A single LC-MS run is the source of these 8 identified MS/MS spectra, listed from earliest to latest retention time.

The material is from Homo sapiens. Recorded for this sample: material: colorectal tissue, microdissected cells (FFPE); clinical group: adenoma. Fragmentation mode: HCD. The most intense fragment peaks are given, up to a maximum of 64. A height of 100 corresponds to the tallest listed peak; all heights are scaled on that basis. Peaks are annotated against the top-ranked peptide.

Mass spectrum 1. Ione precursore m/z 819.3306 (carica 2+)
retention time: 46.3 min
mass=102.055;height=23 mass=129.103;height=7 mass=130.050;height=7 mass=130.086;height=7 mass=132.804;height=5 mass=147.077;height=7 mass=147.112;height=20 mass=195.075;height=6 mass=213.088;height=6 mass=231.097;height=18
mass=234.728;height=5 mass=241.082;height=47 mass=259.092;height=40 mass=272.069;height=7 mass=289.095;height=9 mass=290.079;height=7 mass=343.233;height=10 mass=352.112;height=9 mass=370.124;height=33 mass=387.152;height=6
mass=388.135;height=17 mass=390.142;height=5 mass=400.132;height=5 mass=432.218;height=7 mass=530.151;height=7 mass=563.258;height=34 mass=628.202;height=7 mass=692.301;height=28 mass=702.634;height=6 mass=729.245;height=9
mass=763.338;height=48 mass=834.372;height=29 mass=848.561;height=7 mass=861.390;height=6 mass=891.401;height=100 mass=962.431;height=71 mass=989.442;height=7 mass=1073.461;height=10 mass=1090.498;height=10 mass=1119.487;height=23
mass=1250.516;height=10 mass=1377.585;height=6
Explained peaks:
mz,ion
102.055,a1
130.050,y1-NH3
147.077,y1
231.097,a2
241.082,b2-H2O
259.092,b2
272.069,int(EC[Carbamidomethyl]-H2O)
289.095,int(C[Carbamidomethyl]Q)
290.079,int(EC[Carbamidomethyl])
370.124,b3-H2O
388.135,b3
432.218,y3
530.151,b4-H2O
563.258,y4
692.301,y5
729.245,b6-H2O
763.338,y6
834.372,y7
891.401,y8
962.431,y9
1073.461,y10-NH3
1090.498,y10
1250.516,y11
Sequence: EEEC[Carbamidomethyl]QAGAAEMREQ, 0.99
Bonds covered: 11 of 13; Residues whose order the peaks leave open: R12-E13

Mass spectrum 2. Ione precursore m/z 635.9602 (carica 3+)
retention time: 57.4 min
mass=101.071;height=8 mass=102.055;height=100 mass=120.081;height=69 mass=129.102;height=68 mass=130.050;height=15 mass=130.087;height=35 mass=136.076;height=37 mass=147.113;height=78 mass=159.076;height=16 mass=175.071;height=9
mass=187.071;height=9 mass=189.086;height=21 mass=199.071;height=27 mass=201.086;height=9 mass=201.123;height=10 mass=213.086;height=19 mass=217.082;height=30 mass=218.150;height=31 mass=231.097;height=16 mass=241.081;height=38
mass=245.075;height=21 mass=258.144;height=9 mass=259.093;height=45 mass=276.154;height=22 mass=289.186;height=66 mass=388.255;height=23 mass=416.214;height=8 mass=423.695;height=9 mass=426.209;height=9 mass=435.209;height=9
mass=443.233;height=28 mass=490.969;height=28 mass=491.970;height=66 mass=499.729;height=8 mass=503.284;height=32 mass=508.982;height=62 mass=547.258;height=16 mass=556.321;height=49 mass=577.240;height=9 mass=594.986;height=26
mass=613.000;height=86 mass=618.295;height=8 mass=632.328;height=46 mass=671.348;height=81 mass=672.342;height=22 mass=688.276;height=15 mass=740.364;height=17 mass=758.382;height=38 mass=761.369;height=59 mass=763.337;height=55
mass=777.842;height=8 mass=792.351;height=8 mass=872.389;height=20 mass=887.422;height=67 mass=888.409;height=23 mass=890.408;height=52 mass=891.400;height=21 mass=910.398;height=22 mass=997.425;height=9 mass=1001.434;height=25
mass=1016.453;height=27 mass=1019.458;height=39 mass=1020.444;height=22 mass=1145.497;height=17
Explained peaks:
mz,ion
101.071,imm. Q
102.055,imm. E
129.102,y1-H2O
130.087,y1-NH3
147.113,y1
189.086,int(SE-CO)
199.071,int(SE-H2O)
201.123,y2-NH3
217.082,int(SE)
218.150,y2
231.097,int(EE-CO)
241.081,int(EE-H2O)
245.075,int(ED)
259.093,int(EE)
289.186,y3
388.255,y4
426.209,b4-NH3
435.209,b8-H2O 2+
443.233,b4
499.729,b9-H2O 2+
503.284,y5
556.321,b5
632.328,y6
671.348,b6
740.364,b7-H2O
758.382,b7
761.369,y7
872.389,y8-H2O
887.422,b8
890.408,y8
1001.434,y9-H2O
1016.453,b9
1019.458,y9
1145.497,b10
Sequence: SRQALDSEEEEEDVAAK, 0.99
Bonds covered: 13 of 16; Residues whose order the peaks leave open: S1-A4

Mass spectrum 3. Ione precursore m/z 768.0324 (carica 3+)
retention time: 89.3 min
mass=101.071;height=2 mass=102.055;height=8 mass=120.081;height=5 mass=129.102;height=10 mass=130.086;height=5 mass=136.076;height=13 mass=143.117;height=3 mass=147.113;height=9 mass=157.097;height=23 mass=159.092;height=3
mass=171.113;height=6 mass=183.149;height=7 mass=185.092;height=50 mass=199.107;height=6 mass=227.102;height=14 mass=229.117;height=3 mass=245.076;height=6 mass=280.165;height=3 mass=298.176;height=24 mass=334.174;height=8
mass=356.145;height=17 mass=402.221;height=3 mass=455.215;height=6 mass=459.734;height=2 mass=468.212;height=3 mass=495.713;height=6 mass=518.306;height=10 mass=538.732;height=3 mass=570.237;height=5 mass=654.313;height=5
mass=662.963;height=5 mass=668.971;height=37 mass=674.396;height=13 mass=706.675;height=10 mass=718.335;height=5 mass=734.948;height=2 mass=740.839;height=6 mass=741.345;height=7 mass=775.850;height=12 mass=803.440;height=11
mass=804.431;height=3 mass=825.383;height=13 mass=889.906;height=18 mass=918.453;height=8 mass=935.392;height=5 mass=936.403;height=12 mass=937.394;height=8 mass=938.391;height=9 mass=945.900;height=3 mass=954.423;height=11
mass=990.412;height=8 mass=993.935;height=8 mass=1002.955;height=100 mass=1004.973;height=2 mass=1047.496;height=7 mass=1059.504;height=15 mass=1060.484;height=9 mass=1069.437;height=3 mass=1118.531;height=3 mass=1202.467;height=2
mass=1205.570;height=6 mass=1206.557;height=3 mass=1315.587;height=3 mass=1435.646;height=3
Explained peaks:
mz,ion
101.071,imm. Q
102.055,imm. E
129.102,y1-H2O
130.086,y1-NH3
147.113,y1
157.097,a2
185.092,b2
199.107,int(PE-CO)
227.102,int(PE)
229.117,int(EV)
245.076,int(DE)
280.165,b3-H2O
298.176,b3
356.145,int(PEE)
402.221,y7 2+
455.215,int(PEEV)
459.734,y8 2+
518.306,y4
570.237,int(PEEVD)
668.971,y18 3+
674.396,y6
718.335,y13 2+
775.850,y14 2+
803.440,y7
825.383,y15 2+
889.906,y16 2+
918.453,y8
945.900,y17-NH3 2+
954.423,y17 2+
993.935,y18-H2O 2+
1002.955,y18 2+
1047.496,y9
1059.504,y19 2+
1118.531,y10
1205.570,y11
1435.646,y13
Sequence: SPLPEEVDETSAEDEGVSQRK, 0.99
Bonds covered: 15 of 20; Residues whose order the peaks leave open: S1-P2, E9-T10, G16-V17, S18-R20

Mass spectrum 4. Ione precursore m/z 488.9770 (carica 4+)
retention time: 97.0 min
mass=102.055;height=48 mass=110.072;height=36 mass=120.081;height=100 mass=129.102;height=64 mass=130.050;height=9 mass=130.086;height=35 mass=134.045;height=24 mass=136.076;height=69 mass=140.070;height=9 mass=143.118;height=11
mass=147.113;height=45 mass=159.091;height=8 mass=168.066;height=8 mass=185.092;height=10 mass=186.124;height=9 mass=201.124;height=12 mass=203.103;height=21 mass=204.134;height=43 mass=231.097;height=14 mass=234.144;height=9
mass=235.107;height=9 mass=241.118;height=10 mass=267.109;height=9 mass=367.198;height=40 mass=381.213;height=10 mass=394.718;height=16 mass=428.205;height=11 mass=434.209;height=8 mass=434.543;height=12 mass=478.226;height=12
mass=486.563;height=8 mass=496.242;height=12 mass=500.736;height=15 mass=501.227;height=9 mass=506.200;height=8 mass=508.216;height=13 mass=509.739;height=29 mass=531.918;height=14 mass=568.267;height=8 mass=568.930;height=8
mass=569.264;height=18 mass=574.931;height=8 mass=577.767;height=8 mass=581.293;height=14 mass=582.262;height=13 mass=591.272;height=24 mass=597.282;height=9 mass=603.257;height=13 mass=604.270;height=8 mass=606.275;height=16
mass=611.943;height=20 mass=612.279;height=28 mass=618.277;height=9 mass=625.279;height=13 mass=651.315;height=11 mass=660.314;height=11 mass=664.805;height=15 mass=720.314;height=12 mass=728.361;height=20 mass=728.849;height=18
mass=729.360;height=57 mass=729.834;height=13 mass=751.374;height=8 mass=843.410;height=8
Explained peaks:
mz,ion
102.055,imm. E
110.072,imm. H
120.081,imm. F
129.102,y1-H2O
130.086,y1-NH3
136.076,imm. Y
147.113,y1
186.124,y2-H2O
203.103,a2
204.134,y2
231.097,b2
267.109,int(EH)
367.198,y3
478.226,y4-H2O
496.242,y4
500.736,b8-H2O 2+
501.227,b8-NH3 2+
509.739,b8 2+
531.918,y12 3+
574.931,y13 3+
582.262,b9-H2O 2+
591.272,b9 2+
625.279,y5
651.315,y10-H2O 2+
660.314,y10 2+
664.805,b10 2+
720.314,b11-H2O 2+
728.849,y11 2+
Sequence: TEEHHLRDYFEEYGK, 0.99
Bonds covered: 11 of 14; Residues whose order the peaks leave open: T1-E2, L6-D8

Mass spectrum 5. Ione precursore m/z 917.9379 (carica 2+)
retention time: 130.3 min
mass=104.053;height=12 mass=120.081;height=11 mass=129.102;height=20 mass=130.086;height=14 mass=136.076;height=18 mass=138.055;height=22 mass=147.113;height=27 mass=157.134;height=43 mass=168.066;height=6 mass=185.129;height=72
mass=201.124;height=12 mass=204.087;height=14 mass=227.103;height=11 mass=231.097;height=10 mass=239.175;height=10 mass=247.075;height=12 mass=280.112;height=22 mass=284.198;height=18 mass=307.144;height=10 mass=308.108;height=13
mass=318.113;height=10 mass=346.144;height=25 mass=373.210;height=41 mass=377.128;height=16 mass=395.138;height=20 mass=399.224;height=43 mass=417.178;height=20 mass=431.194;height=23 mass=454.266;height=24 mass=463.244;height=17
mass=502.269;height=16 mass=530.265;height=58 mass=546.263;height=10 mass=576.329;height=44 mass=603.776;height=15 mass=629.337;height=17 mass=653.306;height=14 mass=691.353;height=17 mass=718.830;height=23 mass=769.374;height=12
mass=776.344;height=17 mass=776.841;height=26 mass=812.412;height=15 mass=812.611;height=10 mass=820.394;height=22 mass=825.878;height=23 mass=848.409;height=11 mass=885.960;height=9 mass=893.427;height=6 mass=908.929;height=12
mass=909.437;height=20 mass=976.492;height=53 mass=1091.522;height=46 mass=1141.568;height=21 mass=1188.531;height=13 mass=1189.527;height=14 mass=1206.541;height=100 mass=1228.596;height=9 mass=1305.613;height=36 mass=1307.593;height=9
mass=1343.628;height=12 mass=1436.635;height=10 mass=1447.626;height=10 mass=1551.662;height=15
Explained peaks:
mz,ion
104.053,imm. M
129.102,y1-H2O
130.086,y1-NH3
147.113,y1
157.134,a2
185.129,b2
247.075,int(DM)
284.198,b3
307.144,y2
346.144,int(VDM)
399.224,b4
463.244,y3
502.269,a5
530.265,b5
546.263,y9 2+
576.329,y4
603.776,y10 2+
629.337,b6
653.306,y11 2+
691.353,y5
718.830,y12 2+
776.344,y13 2+
776.841,y13 2+ M+1
820.394,y6
825.878,y14 2+
908.929,parent-H2O 2+
909.437,parent-NH3 2+
976.492,y8
1091.522,y9
1188.531,y10-H2O
1189.527,y10-NH3
1206.541,y10
1305.613,y11
1551.662,y13
Sequence: ALVDMVN[Deamidated]DGVEDLRC[Carbamidomethyl]K, 0.99
Bonds covered: 13 of 15; Residues whose order the peaks leave open: A1-L2, G9-V10

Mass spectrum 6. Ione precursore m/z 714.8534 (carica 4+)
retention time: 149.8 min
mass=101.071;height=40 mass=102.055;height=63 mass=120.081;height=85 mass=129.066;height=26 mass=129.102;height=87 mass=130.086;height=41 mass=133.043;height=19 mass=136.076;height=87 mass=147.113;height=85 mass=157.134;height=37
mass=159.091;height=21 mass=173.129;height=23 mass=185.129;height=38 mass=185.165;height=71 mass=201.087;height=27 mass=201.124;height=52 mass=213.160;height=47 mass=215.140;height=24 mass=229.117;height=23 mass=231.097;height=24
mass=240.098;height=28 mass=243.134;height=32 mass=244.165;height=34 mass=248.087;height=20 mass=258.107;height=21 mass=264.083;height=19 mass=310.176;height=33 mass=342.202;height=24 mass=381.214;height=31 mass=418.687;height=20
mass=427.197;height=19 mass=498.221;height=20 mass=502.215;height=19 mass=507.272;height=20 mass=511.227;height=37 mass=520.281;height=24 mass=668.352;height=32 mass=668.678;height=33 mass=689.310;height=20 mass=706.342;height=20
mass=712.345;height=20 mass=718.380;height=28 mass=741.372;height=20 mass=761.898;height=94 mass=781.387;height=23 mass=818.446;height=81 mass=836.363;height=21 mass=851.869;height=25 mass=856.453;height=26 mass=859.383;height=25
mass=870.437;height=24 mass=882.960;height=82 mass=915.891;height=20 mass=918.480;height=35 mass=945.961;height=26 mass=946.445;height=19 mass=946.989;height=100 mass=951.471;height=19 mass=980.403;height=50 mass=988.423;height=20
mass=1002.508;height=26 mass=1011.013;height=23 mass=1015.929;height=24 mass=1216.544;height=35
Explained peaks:
mz,ion
101.071,imm. Q
102.055,imm. E
129.102,y1-H2O
130.086,y1-NH3
133.043,a1
136.076,imm. Y
147.113,y1
240.098,int(GAE-H2O)
258.107,int(GAE)
264.083,a2
310.176,y2
381.214,y3
418.687,b7 2+
511.227,b9 2+
689.310,b6-H2O
718.380,y12 2+
761.898,y13 2+
818.446,y14 2+
836.363,b7
882.960,y15 2+
918.480,y16 2+
946.989,y17 2+
1002.508,y18-NH3 2+
1011.013,y18 2+
Sequence: C[Carbamidomethyl]MKSVTEQGAELSNEERNLLSVAYK, 0.90
Bonds covered: 10 of 24; Residues whose order the peaks leave open: C1-E7, N14-V22

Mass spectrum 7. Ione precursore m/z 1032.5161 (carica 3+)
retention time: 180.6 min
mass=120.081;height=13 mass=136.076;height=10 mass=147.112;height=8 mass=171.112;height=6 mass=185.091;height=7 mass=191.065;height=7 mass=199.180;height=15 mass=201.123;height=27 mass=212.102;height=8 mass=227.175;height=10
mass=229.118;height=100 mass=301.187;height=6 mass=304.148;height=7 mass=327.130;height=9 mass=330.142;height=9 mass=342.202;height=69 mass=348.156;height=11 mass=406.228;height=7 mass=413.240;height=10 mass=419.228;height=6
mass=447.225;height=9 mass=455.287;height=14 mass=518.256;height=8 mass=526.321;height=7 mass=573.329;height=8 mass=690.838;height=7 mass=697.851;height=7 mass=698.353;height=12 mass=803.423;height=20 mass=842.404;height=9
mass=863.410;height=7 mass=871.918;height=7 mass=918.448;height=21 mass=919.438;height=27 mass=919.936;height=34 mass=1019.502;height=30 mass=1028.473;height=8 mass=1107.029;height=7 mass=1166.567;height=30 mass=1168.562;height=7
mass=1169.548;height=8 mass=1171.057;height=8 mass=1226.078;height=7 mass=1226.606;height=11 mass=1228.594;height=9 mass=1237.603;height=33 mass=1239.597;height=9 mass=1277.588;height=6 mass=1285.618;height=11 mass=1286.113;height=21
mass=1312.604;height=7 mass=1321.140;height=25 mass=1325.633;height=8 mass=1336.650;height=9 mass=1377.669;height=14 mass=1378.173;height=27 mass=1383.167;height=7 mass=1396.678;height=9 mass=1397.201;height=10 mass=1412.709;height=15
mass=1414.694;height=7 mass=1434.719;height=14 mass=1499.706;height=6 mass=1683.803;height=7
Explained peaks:
mz,ion
120.081,imm. F
136.076,imm. Y
171.112,int(VA)
185.091,int(PS)
191.065,y2
199.180,int(II-CO)
201.123,a2
227.175,int(II)
229.118,b2
304.148,y3
330.142,int(PSY-H2O)
342.202,b3
348.156,int(PSY)
419.228,int(VAFT)
447.225,int(PSYV)
455.287,b4
518.256,int(PSYVA)
526.321,b5
573.329,y5
697.851,b13-H2O 2+
698.353,b13-NH3 2+
803.423,y7
842.404,y15 2+
871.918,b16-NH3 2+
918.448,y8
1019.502,y9
1107.029,y20 2+
1166.567,y10
1171.057,y21 2+
1228.594,y22 2+
1237.603,y11
1285.618,y23 2+
1286.113,y23 2+ M+1
1312.604,y24-NH3 2+
1321.140,y24 2+
1336.650,y12
1377.669,y25 2+
1378.173,y25 2+ M+1
1396.678,b25 2+
1412.709,b13
1683.803,y15
Sequence: VEIIANDQGNRTTPSYVAFTDTERLIGD, 0.99
Bonds covered: 17 of 27; Residues whose order the peaks leave open: V1-E2, G9-T13, P14-Y16, T22-E23, R24-L25, G27-D28

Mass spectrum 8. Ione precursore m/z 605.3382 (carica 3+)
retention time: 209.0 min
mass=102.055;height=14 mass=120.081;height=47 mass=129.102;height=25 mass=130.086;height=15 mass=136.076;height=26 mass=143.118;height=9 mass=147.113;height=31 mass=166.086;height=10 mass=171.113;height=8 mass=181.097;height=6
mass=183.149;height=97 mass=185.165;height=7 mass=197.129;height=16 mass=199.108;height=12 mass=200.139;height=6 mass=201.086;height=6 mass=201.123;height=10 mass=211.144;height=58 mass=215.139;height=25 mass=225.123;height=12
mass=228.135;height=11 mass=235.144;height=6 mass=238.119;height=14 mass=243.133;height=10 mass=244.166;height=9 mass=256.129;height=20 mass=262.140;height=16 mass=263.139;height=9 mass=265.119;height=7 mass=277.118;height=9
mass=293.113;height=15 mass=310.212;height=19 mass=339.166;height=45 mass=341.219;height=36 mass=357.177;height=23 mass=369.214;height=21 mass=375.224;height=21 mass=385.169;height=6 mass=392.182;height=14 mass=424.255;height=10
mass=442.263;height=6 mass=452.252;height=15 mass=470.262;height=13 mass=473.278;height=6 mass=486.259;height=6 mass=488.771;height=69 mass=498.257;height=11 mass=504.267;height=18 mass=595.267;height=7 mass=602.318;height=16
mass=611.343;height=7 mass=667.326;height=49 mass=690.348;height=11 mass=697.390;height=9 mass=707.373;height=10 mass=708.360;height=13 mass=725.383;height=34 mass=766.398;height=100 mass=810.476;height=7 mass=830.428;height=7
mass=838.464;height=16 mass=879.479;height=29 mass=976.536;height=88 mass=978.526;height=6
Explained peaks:
mz,ion
102.055,a1
129.102,y1-H2O
130.086,y1-NH3
136.076,imm. Y
143.118,int(GI-CO)
147.113,y1
171.113,int(GI)
181.097,int(PT-H2O)
183.149,int(LP-CO)
199.108,int(PT)
200.139,int(LN-CO)
211.144,int(LP)
215.139,a2
225.123,b2-H2O
228.135,int(LN)
235.144,int(VY-CO)
238.119,int(PTG-H2O)
243.133,b2
256.129,int(PTG)
262.140,y2
263.139,int(VY)
265.119,int(YE-CO)
293.113,int(YE)
310.212,int(PIV)
339.166,b3-H2O
341.219,int(LNL)
357.177,b3
369.214,int(LPTG)
375.224,y3
392.182,int(VYE)
442.263,a4
452.252,b4-H2O
470.262,b4
473.278,int(PIVY)
486.259,y4-H2O
488.771,y8 2+
504.267,y4
602.318,int(PIVYE)
667.326,y5
697.390,a7
707.373,b7-H2O
708.360,b7-NH3
725.383,b7
766.398,y6
810.476,a8
838.464,b8
879.479,y7
976.536,y8
Sequence: ELNLPTGIPIVYELDK, 0.99
Bonds covered: 12 of 15; Residues whose order the peaks leave open: E1-L2, P5-G7